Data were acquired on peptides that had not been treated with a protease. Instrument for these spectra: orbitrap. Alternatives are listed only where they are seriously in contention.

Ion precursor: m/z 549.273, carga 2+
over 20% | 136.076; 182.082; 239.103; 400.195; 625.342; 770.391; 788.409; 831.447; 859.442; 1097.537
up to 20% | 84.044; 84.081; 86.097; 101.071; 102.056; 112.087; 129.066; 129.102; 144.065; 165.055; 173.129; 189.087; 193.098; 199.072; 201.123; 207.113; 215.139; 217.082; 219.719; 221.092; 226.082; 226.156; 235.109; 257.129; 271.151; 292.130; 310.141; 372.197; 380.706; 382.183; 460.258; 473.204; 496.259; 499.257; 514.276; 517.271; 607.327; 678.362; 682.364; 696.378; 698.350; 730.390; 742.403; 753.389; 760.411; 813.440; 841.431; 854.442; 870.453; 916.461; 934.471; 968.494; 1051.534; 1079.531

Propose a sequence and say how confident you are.
ENRPKYAGY
Match probability: 0.99

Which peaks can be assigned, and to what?
* 182.082 = y1
* 239.103 = y2
* 310.141 = y3
* 473.204 = y4
* 698.350 = y6
* 968.494 = y8
* 400.195 = b3
* 625.342 = b5
* 788.409 = b6
* 859.442 = b7
* 916.461 = b8
* 221.092 = y2-H2O
* 292.130 = y3-H2O
* 226.082 = b2-H2O
* 382.183 = b3-H2O
* 607.327 = b5-H2O
* 770.391 = b6-H2O
* 841.431 = b7-H2O
* 102.056 = a1
* 372.197 = a3
* 760.411 = a6
* 831.447 = a7
* 1097.537 = parent
* 101.071 = int. AG-CO
* 129.066 = int. AG
* 207.113 = int. YA-CO
* 226.156 = int. PK
* 235.109 = int. YA
* 271.151 = int. NR
* 460.258 = int. PKYA
* 84.044 = immonium E-H2O
* 84.081 = immonium K-NH3
* 112.087 = immonium R-NH3
* 136.076 = immonium Y

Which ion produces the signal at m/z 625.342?
The peak at m/z 625.342 comes from b5, that is, the first 5 residues (ENRPK), charge 1+.